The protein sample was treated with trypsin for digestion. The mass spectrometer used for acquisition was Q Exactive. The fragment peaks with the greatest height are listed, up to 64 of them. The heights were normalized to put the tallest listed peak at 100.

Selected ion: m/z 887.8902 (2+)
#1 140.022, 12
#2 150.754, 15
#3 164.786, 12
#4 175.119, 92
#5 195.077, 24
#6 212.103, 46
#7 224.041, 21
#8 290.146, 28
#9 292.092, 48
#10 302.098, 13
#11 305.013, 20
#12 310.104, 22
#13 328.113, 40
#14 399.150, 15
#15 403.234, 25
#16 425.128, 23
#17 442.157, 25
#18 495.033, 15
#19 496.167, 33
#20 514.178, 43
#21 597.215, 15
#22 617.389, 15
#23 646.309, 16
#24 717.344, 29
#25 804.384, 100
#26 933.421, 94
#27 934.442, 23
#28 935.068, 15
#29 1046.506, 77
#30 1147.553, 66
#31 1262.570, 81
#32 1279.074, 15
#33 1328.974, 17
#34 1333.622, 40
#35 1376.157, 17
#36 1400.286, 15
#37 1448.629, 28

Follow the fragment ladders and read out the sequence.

For the precursor at m/z 887.8902 in charge state 2+, the neutral mass is 1773.766 Da.

From a start of water plus a proton (19.018), the y ions read from the C-terminal end:
y1 175.119: +156.101 = R
y2 290.146: +115.027 = D
y3 403.234: +113.088 = L/I
y5 646.309: +243.075 = a gap that could be D + Q, or E + N
y6 717.344: +71.035 = A
y7 804.384: +87.040 = S
y8 933.421: +129.037 = E
y9 1046.506: +113.085 = L/I
y10 1147.553: +101.047 = T
y11 1262.570: +115.017 = D
y12 1333.622: +71.052 = A
y13 1448.629: +115.007 = D
Step from the final y ion to the whole peptide (MH+): 326.14 = possibly Y + Y

b ions, from the N-terminus, starting at a proton (1.007):
b2 212.103: +211.096 = a gap that could be N + P
b4 442.157: +230.054 = possibly D + D

From b 212.103, y 1448.629 and the neutral mass: 115.05 = D

From these steps alone: (211.096 Da)DDADTLESA(243.075 Da)LDR. Mass does not tell L from I, so L stands for either.

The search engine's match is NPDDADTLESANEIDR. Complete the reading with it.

211.096 Da is NP, whose residues add up to 211.096.
243.075 Da is NE, whose residues add up to 243.086.
Its calculated mass is 1773.765 Da, and the precursor gives 1773.766.

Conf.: 0.99
Peak identities: y1+ (175.119), b2-NH3+ (195.077), b2+ (212.103), y2+ (290.146), int(DDA) (302.098), b3-NH3+ (310.104), int(PDD) (328.113), int(PDDA) (399.150), y3+ (403.234), b4-NH3+ (425.128), b4+ (442.157), b5-NH3+ (496.167), int(PDDAD) (514.178), y5+ (646.309), y6+ (717.344), y7+ (804.384), y8+ (933.421), y9+ (1046.506), y10+ (1147.553), y11+ (1262.570), y12+ (1333.622), y13+ (1448.629)